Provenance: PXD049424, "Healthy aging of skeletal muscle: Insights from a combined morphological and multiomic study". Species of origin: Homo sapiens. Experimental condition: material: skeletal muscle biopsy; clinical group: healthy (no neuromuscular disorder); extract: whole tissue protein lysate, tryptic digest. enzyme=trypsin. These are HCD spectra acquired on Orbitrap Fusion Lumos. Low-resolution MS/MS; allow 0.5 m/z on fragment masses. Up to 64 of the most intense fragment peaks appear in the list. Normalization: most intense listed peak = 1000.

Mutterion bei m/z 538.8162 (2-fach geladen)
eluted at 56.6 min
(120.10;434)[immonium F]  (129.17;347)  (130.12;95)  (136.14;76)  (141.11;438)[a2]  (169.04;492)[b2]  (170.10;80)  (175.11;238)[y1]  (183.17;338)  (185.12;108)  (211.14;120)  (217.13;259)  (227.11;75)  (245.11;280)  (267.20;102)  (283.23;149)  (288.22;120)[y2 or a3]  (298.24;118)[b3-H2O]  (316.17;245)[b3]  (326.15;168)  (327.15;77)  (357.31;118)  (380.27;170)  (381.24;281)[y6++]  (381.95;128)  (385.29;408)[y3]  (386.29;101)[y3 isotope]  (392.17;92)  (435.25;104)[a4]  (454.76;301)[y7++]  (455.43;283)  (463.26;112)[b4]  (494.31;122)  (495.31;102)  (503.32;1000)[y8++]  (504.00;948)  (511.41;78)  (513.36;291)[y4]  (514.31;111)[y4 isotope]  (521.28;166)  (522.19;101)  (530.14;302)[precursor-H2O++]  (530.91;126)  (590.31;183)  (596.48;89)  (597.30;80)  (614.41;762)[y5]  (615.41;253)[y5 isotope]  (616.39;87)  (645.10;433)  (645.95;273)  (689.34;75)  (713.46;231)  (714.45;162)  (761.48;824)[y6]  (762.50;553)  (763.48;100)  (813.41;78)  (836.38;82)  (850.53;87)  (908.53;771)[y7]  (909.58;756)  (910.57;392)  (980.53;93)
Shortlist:
1) APFFTKPLR - 99%
PTMs: none | Chemical formula: C53H81N13O11 | Precursor error: -0.0 ppm | Protein: Titin (TTN, Q8WZ42) | Position in protein: 5039-5047 | Organism: Homo sapiens | Precursor neutral mass: 1075.618 Da | Order not shown by the fragments: P7-L8